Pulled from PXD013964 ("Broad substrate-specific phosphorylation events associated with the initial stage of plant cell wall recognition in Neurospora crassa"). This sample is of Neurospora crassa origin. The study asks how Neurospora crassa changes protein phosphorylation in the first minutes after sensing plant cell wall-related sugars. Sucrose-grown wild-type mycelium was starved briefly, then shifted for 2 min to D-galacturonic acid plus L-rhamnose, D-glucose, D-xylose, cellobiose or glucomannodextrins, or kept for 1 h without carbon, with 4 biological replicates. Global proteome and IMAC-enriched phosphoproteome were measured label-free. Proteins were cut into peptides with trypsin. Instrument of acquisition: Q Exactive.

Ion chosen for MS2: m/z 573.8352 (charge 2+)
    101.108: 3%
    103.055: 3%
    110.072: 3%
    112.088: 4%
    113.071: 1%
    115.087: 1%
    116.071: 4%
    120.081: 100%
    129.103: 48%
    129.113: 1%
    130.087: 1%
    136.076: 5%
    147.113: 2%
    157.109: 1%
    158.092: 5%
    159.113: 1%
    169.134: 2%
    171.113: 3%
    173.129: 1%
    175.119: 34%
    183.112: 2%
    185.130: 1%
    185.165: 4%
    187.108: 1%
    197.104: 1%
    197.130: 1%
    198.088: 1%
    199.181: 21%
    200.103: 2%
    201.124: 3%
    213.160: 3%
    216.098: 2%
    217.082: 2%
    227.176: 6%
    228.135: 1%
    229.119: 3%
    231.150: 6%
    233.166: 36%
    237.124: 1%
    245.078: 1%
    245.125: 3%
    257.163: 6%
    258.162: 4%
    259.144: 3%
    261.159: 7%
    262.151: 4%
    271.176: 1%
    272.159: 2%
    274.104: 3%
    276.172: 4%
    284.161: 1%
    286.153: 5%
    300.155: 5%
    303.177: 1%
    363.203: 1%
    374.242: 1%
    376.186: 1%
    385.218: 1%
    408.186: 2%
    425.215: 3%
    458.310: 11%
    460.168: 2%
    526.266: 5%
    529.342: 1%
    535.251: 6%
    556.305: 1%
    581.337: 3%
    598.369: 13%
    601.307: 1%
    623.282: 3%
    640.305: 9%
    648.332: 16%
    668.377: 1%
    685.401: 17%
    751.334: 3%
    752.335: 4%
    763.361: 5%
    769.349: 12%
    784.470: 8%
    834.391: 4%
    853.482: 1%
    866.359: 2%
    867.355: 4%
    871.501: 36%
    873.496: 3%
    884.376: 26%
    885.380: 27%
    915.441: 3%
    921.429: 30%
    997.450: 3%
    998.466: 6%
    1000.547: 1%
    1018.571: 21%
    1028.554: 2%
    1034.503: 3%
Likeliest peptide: KFSVSPVVQR
Assignment confidence: 0.99
Also possible: none
Modifications: none
Calculated mass: 1145.6557 Da
Taxon: Neurospora crassa
Peptide ends: one end was not made by the enzyme
Order not shown by the fragments: P6-V8
Peak annotations: immonium F (120.081); y8 (871.501); y1 (175.119); y9 (1018.571); y6 (685.401); y5 (598.369); y7 (784.470); y1-NH3 (158.092); y2-NH3 (286.153); b2 (276.172); b2-H2O (258.162); immonium R-NH3 (112.088); a1 (101.108); b2-NH3 (259.144); y5-NH3 (581.337); y1-H2O (157.109); y6-NH3 (668.377); y3-NH3 (385.218); b3 (363.203); internal-VSP (284.161); y2 (303.177); immonium R (129.113)